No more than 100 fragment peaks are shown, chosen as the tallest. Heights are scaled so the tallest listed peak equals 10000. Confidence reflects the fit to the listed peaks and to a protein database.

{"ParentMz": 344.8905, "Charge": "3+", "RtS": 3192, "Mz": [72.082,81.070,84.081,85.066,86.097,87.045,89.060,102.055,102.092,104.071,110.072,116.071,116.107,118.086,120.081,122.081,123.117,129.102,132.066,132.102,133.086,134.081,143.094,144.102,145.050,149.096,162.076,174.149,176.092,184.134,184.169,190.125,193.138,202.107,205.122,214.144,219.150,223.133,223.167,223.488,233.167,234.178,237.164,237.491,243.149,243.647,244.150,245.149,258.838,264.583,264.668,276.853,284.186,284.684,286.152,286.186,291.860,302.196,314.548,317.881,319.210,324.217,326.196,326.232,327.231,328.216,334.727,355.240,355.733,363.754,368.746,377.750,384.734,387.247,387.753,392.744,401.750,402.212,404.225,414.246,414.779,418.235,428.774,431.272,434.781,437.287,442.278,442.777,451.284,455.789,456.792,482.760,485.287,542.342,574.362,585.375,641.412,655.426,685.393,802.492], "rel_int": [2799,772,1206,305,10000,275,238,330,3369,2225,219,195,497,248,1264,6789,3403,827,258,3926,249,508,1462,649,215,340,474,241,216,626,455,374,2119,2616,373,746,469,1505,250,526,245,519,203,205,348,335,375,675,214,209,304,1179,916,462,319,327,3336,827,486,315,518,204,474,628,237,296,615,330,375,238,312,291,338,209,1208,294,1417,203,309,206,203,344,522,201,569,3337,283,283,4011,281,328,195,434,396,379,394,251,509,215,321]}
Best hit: REKKLFVI [98%]
Mods: none | Elemental formula: C49H85N13O11 | Error: +0.5 ppm | Share of listed intensity explained: 32% | Bond coverage: 6 of 7 | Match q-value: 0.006 | Order not fixed by the main ion series: R1-E2
Annotation:
imm(V): 72.082
imm(K-NH3): 84.081
imm(L/I): 86.097
imm(E): 102.055
imm(F): 120.081
y1: 132.102
b2: 286.152
b5-H2O²⁺: 319.210
b5²⁺: 328.216
b6-H2O²⁺: 392.744
b6²⁺: 401.750
b3: 414.246
b7-H2O²⁺: 442.278
b7-H2O²⁺ iso1: 442.777
b7²⁺: 451.284
b4: 542.342
b5: 655.426
b6: 802.492

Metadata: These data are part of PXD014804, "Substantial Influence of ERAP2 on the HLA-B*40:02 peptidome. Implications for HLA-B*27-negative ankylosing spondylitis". The specimen is from Homo sapiens. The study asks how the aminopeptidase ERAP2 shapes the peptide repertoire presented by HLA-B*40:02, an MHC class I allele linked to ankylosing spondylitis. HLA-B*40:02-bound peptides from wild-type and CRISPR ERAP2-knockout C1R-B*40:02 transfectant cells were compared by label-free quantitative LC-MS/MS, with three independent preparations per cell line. Conditions of this sample: strain: HMy2.C1R transfected with HLA-B*40:02; material: B lymphoblastoid cells; extract: HLA class I-bound peptides (W6/32 immunoaffinity, acid elution). Peptides analyzed as is, no protease digest. Precursors were fragmented using HCD; instrument: Q Exactive.